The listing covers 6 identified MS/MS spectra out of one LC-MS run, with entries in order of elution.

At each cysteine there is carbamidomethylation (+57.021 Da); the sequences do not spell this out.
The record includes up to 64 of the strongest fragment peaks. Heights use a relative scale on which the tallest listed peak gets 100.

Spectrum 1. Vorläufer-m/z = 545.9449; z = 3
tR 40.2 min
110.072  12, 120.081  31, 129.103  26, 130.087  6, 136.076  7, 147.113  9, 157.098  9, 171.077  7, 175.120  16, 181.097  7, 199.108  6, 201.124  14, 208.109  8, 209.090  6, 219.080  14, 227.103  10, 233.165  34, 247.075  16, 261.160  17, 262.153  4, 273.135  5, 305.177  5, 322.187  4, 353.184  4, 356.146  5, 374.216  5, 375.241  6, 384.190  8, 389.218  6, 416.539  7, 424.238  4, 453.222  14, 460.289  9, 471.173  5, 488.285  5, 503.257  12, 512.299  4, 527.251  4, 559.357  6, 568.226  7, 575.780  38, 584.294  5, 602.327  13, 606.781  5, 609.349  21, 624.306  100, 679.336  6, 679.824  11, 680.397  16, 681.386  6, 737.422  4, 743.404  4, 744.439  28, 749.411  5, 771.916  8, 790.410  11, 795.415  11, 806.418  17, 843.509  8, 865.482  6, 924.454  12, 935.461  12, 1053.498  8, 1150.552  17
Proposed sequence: FLQPPEEDAPHSLR
ID confidence: 99%
Formula: C73H110N20O23 | Source protein: Interleukin-1 receptor-associated kinase-like 2 (IRAK2, O43187) | Measured neutral mass: 1634.813 Da | Residues the ladder does not order: F1-L2, S12-L13
Annotation:
mz,ion
110.072,immonium H
120.081,immonium F
175.120,y1
199.108,int(PE-CO)
201.124,int(SL)
227.103,int(PE)
233.165,a2
261.160,b2
305.177,y5^2+
356.146,int(PEE)
375.241,y3
389.218,b3
416.539,y11^3+
471.173,int(PEED)
512.299,y4
527.251,y9^2+
568.226,int(PPEED)
575.780,y10^2+
609.349,y5
624.306,y11^2+
679.336,y12-H2O^2+
679.824,y12-NH3^2+
680.397,y6
795.415,y7
924.454,y8
1053.498,y9
1150.552,y10

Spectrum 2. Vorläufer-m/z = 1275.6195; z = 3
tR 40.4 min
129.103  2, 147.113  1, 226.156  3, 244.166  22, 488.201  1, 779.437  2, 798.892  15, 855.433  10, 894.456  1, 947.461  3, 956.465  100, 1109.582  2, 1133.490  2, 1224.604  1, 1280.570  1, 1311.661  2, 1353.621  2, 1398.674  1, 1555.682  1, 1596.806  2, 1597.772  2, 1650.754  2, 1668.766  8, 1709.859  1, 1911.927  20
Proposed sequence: QPAFLQPPEEDAPHSLRSDLPTSSDSKDFSTSIPK
ID confidence: 90%
Formula: C167H258N44O59 | Source protein: Interleukin-1 receptor-associated kinase-like 2 (IRAK2, O43187) | Measured neutral mass: 3823.837 Da | Residues the ladder does not order: Q1-R17, S18-D19, P21-T22, S26-K27, F29-I33
Annotation:
mz,ion
129.103,y1-H2O
147.113,y1
226.156,y2-H2O
244.166,y2
488.201,int(PTSSD)
779.437,y7
798.892,y15^2+
855.433,y16^2+
894.456,y8
947.461,y18-H2O^2+
956.465,y18^2+
1109.582,y10
1224.604,y11
1398.674,y13
1709.859,y16
1911.927,y18

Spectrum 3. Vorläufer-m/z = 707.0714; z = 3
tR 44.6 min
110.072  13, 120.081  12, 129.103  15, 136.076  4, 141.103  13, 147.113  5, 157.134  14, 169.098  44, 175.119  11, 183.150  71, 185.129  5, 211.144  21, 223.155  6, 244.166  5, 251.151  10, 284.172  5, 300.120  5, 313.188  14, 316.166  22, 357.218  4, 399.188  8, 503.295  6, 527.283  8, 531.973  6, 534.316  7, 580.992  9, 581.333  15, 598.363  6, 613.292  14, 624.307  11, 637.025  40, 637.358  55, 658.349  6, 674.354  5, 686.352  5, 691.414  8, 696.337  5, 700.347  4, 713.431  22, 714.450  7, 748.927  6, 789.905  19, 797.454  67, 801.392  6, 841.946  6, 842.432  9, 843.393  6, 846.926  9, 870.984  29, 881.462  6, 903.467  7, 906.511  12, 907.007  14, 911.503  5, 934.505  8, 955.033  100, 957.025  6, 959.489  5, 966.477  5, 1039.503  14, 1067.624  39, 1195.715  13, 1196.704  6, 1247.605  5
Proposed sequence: PIPAFPDSVKPEKPLAASVR
ID confidence: 99%
Formula: C98H159N25O27 | Source protein: Interleukin-1 receptor-associated kinase-like 2 (IRAK2, O43187) | Measured neutral mass: 2118.192 Da | Residues the ladder does not order: P1-I2, S8-V9, P11-K13, P14-L15, A16-V19
Annotation:
mz,ion
120.081,immonium F
141.103,int(PA-CO)
157.134,int(LA-CO)
169.098,int(PA)
175.119,y1
183.150,a2
185.129,int(LA)
211.144,b2
300.120,int(PDS)
316.166,int(PAF)
357.218,y7^2+
399.188,int(PDSV)
503.295,y5
527.283,int(PDSVK)
534.316,y10^2+
598.363,y11^2+
637.025,y18^3+
637.358,y18^3+ 13C
691.414,y13^2+
713.431,y7
748.927,y14^2+
797.454,y15^2+
870.984,y16^2+
906.511,y17^2+
907.007,y17^2+ 13C
955.033,y18^2+
1067.624,y10
1195.715,y11

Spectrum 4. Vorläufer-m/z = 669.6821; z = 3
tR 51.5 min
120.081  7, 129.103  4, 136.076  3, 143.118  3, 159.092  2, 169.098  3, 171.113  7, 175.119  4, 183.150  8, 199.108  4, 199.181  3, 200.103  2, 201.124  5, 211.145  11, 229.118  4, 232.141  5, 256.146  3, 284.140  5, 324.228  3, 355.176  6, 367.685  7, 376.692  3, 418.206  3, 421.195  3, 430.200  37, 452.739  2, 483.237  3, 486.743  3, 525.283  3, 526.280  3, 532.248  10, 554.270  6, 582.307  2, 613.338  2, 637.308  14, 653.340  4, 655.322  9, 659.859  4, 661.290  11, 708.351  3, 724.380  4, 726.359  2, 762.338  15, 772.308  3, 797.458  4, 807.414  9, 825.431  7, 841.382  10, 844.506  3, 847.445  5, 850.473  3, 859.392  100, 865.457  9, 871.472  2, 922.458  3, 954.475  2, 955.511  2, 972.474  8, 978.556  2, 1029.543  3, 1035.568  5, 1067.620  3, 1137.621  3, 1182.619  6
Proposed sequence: VAPWAGAATPLLPTENGEGR
ID confidence: 99%
Formula: C89H139N25O28 | Source protein: Interleukin-1 receptor-associated kinase-like 2 (IRAK2, O43187) | Measured neutral mass: 2006.024 Da | Residues the ladder does not order: V1-A2, P3-A5, P10-L11, G17-E18
Annotation:
mz,ion
143.118,a2
159.092,immonium W
169.098,int(AP)
171.113,b2
175.119,y1
183.150,int(PL-CO)
199.108,int(TP)
200.103,int(AGA)
211.145,int(PL)
232.141,y2
256.146,int(PW-CO)
284.140,int(PW)
324.228,int(PLL)
355.176,int(APW)
418.206,y4
421.195,y8-H2O^2+
430.200,y8^2+
483.237,int(PWAGA)
486.743,y9^2+
525.283,b5
532.248,y5
554.270,int(PWAGAA)
582.307,b6
653.340,b7
661.290,y6
724.380,b8
762.338,y7
807.414,b9-H2O
825.431,b9
841.382,y8-H2O
859.392,y8
972.474,y9
1035.568,b11
1182.619,y11

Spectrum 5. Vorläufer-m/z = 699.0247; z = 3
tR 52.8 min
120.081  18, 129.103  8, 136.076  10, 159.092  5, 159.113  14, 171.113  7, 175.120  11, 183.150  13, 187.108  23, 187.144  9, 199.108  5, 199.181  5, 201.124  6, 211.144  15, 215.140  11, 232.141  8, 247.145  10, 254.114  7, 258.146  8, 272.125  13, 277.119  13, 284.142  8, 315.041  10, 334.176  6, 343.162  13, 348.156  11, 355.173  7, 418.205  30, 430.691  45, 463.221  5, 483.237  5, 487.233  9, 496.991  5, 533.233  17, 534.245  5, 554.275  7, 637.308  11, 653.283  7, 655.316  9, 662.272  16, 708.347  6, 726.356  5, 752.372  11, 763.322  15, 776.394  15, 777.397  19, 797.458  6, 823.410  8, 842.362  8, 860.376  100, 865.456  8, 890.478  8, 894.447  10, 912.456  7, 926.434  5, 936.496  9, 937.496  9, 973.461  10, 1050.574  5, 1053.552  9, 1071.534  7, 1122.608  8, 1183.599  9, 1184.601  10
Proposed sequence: SVAPWAGAATPLLPTEN(+0.98)GEGR
ID confidence: 99%
Formula: C92H143N25O31 | Source protein: Interleukin-1 receptor-associated kinase-like 2 (IRAK2, O43187) | Measured neutral mass: 2094.052 Da | Residues the ladder does not order: S1-V2, P4-T10, P11-L12, G18-E19
Annotation:
mz,ion
159.092,immonium W
159.113,a2
171.113,int(VA)
175.120,y1
183.150,int(PL-CO)
187.108,b2
199.108,int(TP)
211.144,int(PL)
232.141,y2
258.146,b3
284.142,int(PW)
418.205,y4
430.691,y8^2+
483.237,int(PWAGA)
487.233,y9^2+
533.233,y5
554.275,int(PWAGAA)
662.272,y6
763.322,y7
842.362,y8-H2O
860.376,y8
894.447,b10-H2O
912.456,b10
973.461,y9
1183.599,y11
1184.601,y11 13C

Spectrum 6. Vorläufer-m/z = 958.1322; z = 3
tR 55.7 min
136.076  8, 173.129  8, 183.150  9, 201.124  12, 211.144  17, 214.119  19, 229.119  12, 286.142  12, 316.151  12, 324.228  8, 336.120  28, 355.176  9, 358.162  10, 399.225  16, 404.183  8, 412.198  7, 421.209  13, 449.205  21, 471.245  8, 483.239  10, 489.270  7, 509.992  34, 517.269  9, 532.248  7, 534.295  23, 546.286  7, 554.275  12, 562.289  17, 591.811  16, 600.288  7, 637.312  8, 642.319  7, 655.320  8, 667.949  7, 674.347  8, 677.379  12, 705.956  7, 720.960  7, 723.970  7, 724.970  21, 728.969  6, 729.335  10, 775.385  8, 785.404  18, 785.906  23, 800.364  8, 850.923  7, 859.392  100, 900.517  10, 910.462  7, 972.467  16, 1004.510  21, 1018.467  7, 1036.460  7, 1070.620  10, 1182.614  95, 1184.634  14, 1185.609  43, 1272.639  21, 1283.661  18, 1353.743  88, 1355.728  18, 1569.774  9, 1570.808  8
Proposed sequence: SLDASSSMSVAPWAGAATPLLPTENGEGR
ID confidence: 90%
Formula: C122H194N34O44S | Source protein: Interleukin-1 receptor-associated kinase-like 2 (IRAK2, O43187) | Measured neutral mass: 2871.375 Da | Residues the ladder does not order: S1-L2, A4-A11, P12-A17, P19-L21, P22-E24, N25-R29
Annotation:
mz,ion
173.129,a2
201.124,b2
316.151,b3
324.228,int(PLL)
355.176,int(APW)
412.198,int(PWAG)
483.239,int(PWAGA)
532.248,y5
554.275,int(PWAGAA)
591.811,y11^2+
859.392,y8
910.462,y18-NH3^2+
1036.460,b11
1182.614,y11
1283.661,y12

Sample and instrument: Organism(s): Homo sapiens. Fragmentation used: HCD.